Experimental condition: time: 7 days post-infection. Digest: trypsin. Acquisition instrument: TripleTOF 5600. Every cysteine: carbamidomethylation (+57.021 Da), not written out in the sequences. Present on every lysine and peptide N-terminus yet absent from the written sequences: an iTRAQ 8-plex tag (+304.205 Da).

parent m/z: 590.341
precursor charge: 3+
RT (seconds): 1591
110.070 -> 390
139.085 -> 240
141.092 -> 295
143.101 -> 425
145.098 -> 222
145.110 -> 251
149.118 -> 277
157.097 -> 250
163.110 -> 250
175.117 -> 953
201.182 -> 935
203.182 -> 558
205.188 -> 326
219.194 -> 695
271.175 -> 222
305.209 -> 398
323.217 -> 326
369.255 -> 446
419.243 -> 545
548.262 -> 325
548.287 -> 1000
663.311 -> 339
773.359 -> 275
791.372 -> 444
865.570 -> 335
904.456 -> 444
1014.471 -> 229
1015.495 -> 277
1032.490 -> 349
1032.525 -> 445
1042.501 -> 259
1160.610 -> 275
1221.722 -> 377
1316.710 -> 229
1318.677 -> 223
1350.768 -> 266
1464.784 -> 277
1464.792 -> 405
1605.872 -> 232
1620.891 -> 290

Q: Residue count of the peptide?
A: It contains 9 residues.

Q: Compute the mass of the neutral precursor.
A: It comes to 1768.001 Da, via (m/z − 1.00728) × 3.

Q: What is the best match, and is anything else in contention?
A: KQLQDEMLR
Probability correct: 99%
Close rivals: none in contention

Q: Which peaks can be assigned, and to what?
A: 175.12 -> y1; 419.24 -> y3; 548.29 -> y4; 663.31 -> y5; 791.37 -> y6; 904.46 -> y7; 1032.53 -> y8; 369.26 -> b1^2+; 865.57 -> b2; 1221.72 -> b5; 1350.77 -> b6; 271.18 -> y2-NH3; 773.36 -> y6-H2O; 1015.50 -> y8-NH3; 1464.79 -> b7-NH3

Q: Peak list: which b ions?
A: b1, b2, b5 and b6.